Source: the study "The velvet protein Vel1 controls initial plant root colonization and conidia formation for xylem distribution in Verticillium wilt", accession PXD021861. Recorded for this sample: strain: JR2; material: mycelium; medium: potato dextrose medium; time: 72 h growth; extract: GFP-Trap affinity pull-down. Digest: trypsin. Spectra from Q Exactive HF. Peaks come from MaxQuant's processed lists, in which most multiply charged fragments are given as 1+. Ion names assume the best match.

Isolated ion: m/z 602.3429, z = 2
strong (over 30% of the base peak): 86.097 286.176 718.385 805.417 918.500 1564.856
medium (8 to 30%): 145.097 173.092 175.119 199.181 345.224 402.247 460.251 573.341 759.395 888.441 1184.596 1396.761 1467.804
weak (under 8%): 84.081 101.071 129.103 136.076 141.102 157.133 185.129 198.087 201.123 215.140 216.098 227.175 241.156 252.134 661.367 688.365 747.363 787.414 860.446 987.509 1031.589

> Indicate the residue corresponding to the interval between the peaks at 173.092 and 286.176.
Delta = 113.084; match: leucine or isoleucine (L/I) (residue mass 113.084).

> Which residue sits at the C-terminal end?
Arginine, i.e. R.

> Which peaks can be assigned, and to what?
175.119: y1 | 345.224: y3 | 402.247: y4 | 661.367: y7 | 718.385: y8 | 805.417: y9 | 918.500: y10 | 1031.589: y11 | 173.092: b2 | 286.176: b3 | 787.414: y9-H2O | 145.097: a2 | 157.133: int(AI-CO) | 185.129: int(AI) | 198.087: int(GGT-H2O) | 199.181: int(II-CO) | 201.123: int(IS) | 216.098: int(GGT) | 227.175: int(II) | 86.097: imm(L/I)

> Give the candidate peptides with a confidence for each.
TAIISGGTTGIGR [90%]

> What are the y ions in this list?
y1, y3, y4, y7, y8, y9, y10 and y11.